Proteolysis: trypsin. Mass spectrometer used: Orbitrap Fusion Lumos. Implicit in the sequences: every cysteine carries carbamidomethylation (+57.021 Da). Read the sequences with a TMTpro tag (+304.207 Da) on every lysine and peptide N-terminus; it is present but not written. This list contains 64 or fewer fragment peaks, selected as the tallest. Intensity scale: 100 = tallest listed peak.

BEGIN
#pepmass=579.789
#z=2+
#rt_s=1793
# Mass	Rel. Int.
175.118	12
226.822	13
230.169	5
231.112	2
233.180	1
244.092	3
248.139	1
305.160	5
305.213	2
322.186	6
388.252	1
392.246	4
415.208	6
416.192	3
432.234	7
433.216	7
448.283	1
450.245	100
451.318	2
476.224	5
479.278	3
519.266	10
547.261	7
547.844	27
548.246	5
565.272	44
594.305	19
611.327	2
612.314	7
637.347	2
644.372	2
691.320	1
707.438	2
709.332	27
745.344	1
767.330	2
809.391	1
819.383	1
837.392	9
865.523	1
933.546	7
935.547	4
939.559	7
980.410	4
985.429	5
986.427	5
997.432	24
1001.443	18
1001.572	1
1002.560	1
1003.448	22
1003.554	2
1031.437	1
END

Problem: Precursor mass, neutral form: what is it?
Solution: 1157.563 Da; that is (m/z − 1.00728) times 2.

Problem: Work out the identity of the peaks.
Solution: y1 +R at 175.118; y2 +F at 322.186; y3 +Q at 450.245; y4 +N[Deamidated] at 565.272; y6 +SD at 767.330; b1 +S at 392.246; b2 +S at 479.278; b3 +D at 594.305; b4 +N[Deamidated] at 709.332; b5 +Q at 837.392; y2-NH3 at 305.160; y3-H2O at 432.234; y3-NH3 at 433.216; y4-H2O at 547.261; y4-NH3 at 548.246; b4-H2O at 691.320; b5-H2O at 819.383; a5 at 809.391; internal N[Deamidated]Q at 244.092; cleaved tag at 305.213

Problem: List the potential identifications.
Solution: SSDN[Deamidated]QFR (confident, 99%)

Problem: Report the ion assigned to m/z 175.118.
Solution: The peak at m/z 175.118 is the ion y1, which here means the last residue (R), charge 1+.

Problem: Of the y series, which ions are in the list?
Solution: y1, y2, y3, y4 and y6.